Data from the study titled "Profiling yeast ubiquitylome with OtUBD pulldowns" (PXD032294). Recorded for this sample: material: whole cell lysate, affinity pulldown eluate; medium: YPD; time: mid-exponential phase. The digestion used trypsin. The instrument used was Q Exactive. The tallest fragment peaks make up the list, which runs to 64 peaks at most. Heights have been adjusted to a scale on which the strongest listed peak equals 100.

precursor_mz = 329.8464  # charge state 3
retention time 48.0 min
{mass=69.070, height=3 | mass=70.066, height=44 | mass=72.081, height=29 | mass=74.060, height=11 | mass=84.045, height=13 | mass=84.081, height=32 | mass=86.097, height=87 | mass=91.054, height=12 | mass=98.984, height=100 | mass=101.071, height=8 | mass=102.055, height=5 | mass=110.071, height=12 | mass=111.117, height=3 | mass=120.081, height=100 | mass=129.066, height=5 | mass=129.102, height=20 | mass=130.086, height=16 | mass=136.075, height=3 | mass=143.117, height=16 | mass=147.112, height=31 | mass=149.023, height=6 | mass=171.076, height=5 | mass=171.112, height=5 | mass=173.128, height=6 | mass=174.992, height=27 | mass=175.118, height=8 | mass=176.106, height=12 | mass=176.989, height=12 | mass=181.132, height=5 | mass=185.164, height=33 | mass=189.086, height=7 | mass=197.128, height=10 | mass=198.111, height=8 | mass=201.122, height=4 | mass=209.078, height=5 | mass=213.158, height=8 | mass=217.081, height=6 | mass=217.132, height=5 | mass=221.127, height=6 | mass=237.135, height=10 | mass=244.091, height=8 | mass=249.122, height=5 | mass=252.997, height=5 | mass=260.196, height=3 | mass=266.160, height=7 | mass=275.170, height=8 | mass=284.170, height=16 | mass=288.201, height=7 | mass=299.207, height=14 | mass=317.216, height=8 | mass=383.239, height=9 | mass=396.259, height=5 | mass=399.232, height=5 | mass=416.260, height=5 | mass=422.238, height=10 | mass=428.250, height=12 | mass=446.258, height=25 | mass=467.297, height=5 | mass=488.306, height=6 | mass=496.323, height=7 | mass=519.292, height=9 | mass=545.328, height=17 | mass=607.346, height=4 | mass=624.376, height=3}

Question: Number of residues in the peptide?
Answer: It contains 8 residues.

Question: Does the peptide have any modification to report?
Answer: Nope.

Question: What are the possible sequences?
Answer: FTDQIVHK (confidence 0.99)

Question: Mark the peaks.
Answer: 147.112 [y1 +K], 74.060 [y1^2], 284.170 [y2 +H], 383.239 [y3 +V], 496.323 [y4 +I], 624.376 [y5 +Q], 249.122 [b2 +FT], 129.102 [y1-18], 130.086 [y1-17], 266.160 [y2-18], 607.346 [y5-17], 221.127 [a2], 72.081 [V immonium], 84.045 [Q-17 immonium], 84.081 [K-17 immonium], 86.097 [L/I immonium], 101.071 [Q immonium], 110.071 [H immonium], 120.081 [F immonium]

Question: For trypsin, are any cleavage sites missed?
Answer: It has none.

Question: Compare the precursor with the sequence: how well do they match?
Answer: Against the calculated m/z of 329.8468, the error is -1.2 ppm.